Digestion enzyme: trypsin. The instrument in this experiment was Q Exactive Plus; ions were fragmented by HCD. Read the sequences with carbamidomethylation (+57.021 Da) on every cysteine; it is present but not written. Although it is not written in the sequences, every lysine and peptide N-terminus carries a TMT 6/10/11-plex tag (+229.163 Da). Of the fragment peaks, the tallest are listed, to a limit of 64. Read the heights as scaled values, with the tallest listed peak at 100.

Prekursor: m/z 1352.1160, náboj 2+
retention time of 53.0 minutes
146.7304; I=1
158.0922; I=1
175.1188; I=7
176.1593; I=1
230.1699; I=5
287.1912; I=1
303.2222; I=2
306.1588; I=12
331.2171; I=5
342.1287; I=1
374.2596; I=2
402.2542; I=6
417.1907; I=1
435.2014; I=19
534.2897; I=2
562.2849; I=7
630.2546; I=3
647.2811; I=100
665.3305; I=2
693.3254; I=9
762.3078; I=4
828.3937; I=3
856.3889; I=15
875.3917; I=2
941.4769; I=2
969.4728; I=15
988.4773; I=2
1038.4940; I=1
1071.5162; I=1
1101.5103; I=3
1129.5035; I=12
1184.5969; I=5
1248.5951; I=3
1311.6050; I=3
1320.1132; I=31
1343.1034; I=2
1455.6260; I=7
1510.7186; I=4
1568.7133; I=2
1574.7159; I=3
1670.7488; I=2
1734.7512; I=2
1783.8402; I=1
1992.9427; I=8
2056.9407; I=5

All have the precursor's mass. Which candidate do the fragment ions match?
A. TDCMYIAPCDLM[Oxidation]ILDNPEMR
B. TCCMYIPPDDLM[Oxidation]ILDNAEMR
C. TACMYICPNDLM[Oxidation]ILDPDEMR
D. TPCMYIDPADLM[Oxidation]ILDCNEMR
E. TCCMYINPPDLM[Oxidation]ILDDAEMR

Best fit: C
b and y ions with a match: 5 for A, 4 for B, 20 for C, 4 for D and 4 for E.

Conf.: 0.99
Fragment annotation:
647.2811 → y5
1320.1132 → precursor-64^2
435.2014 → y3
856.3889 → b5
969.4728 → b6
1129.5035 → b7
306.1588 → y2
693.3254 → b4
1992.9427 → b15-64
562.2849 → b3
175.1188 → y1
1455.6260 → b10
402.2542 → b2
331.2171 → b1
1184.5969 → y10-64
230.1699 → intact tag
2056.9407 → b15
762.3078 → y6
1510.7186 → y13-64
630.2546 → y5-17
828.3937 → a5
1248.5951 → y10
1101.5103 → a7
1574.7159 → y13
1670.7488 → y14-64
875.3917 → y7
665.3305 → a4
1568.7133 → b11
1734.7512 → y14
941.4769 → a6
1343.1034 → precursor-18^2
988.4773 → y8
303.2222 → a1
534.2897 → a3
374.2596 → a2
1071.5162 → y9-64
342.1287 → internal-PDE
1783.8402 → y15-64
417.1907 → y3-18
158.0922 → y1-17